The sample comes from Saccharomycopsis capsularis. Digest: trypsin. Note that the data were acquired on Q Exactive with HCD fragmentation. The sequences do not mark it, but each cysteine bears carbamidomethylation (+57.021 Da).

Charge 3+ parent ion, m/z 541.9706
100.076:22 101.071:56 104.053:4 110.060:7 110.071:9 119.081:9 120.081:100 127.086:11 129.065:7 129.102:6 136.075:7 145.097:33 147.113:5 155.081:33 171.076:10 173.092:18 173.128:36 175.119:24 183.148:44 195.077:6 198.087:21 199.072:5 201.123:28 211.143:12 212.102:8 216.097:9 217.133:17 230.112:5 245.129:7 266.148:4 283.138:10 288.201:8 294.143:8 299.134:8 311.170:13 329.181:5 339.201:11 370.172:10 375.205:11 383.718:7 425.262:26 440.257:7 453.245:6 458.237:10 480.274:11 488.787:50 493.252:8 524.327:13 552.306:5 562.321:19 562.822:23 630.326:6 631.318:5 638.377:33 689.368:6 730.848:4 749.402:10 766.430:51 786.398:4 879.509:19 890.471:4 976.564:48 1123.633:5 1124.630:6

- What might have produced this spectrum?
  ATQSIFPLQNVHIR
Estimated confidence: 0.99

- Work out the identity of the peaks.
  101.071,Imm-Q
110.071,Imm-H
120.081,Imm-F
145.097,a2
155.081,b2-H2O
173.092,b2
173.128,int. SI-CO
175.119,y1
183.148,int. PL-CO
198.087,int. QS-H2O
201.123,int. SI
211.143,int. PL
212.102,int. TQ-H2O
216.097,int. QS
217.133,int. FP-CO
230.112,int. TQ
245.129,int. FP
283.138,b3-H2O
288.201,y2
311.170,int. QSI-H2O
329.181,int. QSI
339.201,int. PLQ
370.172,b4-H2O
375.205,y6-NH3^2
383.718,y6^2
425.262,y3
440.257,y7^2
453.245,int. PLQN
480.274,y8-NH3^2
488.787,y8^2
524.327,y4
562.321,y9^2
562.822,y9^2 isotope
630.326,b6-H2O
638.377,y5
689.368,int. PLQNVH
749.402,y6-NH3
766.430,y6
879.509,y7
976.564,y8
1123.633,y9
1124.630,y9 isotope

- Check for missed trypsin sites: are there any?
  None present.

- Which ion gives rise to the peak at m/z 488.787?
  Peak at m/z 488.787, assigned y8^2: the last 8 residues (PLQNVHIR), charge 2+.